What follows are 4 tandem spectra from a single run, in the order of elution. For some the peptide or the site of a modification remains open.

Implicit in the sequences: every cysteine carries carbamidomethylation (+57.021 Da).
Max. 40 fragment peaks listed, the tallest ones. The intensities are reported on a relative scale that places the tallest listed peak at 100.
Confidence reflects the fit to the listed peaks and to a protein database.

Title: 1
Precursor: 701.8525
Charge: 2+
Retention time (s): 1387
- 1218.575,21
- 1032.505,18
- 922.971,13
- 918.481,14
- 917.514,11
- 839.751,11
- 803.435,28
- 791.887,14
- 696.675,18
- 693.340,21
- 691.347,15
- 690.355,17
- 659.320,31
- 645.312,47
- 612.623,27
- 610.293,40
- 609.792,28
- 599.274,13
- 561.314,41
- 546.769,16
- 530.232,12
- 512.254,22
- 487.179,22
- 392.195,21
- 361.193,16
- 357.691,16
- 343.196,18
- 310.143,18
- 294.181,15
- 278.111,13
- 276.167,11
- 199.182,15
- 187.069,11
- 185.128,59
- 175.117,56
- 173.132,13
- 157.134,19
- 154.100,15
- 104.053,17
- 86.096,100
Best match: IAN[Deamidated]ADNLESIWR (very likely, 85%) / IANADN[Deamidated]LESIWR (long shot, 10%)
Precursor error: +1.1 ppm | Cleavages seen: 8 of 11
Annotation (best match):
m/z 86.10: Imm-L/I
m/z 185.13: b2+
m/z 175.12: y1+
m/z 645.31: y11++
m/z 561.31: y4+
m/z 610.29: y10++ isotope
m/z 803.44: y6+
m/z 609.79: y10++
m/z 1218.58: y10+
m/z 693.34: prec-NH3++
m/z 157.13: a2+
m/z 1032.51: y8+
m/z 690.36: y5+
m/z 361.19: y2+

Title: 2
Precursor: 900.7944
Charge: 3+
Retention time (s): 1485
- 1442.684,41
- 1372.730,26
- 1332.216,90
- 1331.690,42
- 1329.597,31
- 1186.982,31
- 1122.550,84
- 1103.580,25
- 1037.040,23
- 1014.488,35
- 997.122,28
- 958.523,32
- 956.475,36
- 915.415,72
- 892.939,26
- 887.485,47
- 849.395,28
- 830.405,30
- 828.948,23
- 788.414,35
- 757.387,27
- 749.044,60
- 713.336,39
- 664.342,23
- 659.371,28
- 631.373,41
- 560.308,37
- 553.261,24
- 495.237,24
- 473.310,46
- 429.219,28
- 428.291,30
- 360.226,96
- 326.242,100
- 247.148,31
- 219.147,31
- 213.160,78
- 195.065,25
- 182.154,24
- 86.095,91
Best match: IVLMPVHTDADIDKIQLEIQAGSR, carrying a calcium ion in place of two protons (+37.947 Da) at an undetermined site (toss-up, 40%)
Annotation:
m/z 326.24: b3+
m/z 86.10: Imm-L/I
m/z 1122.55: y20++
m/z 213.16: b2+
m/z 828.95: y15++

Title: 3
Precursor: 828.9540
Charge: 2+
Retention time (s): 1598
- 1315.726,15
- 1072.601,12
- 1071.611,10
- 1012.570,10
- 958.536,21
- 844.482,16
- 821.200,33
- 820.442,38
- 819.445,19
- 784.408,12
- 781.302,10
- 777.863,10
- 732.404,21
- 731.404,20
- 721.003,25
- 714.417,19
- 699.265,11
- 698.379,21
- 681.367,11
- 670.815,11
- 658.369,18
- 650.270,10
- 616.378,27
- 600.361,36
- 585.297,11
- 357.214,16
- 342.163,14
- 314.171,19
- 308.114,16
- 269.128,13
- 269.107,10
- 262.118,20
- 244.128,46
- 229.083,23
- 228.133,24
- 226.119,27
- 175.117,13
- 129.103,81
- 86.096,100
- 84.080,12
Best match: [Carbamyl]-ADIDKLNIDSIIQR (very likely, 85%)
Precursor error: +5.5 ppm | Cleavages seen: 8 of 13 | From protein: Serine/threonine-protein phosphatase (PPP1CC, A0A9L0S9S2) | Protein's organism: Equus caballus
Annotation:
m/z 86.10: Imm-L/I
m/z 820.44: prec-NH3++
m/z 600.36: y10++
m/z 616.38: y5+
m/z 958.54: y8+
m/z 731.40: y6+
m/z 714.42: y12++
m/z 844.48: y7+
m/z 357.21: internal IDK
m/z 175.12: y1+
m/z 84.08: Imm-K-NH3
m/z 681.37: b6-H2O+
m/z 1071.61: y9+

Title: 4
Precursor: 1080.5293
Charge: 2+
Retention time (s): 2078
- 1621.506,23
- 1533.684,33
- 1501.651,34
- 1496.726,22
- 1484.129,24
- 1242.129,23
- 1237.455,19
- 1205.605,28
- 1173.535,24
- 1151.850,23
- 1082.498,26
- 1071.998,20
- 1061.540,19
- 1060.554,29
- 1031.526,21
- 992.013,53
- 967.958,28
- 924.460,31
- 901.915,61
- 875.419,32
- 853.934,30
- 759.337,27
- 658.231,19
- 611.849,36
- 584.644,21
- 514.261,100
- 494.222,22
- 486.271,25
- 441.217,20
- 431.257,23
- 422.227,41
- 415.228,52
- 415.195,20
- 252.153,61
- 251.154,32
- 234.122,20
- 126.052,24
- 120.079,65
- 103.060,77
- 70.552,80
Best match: no reliable match

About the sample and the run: Digestion enzyme: trypsin. Tandem mass spectra were obtained by CID.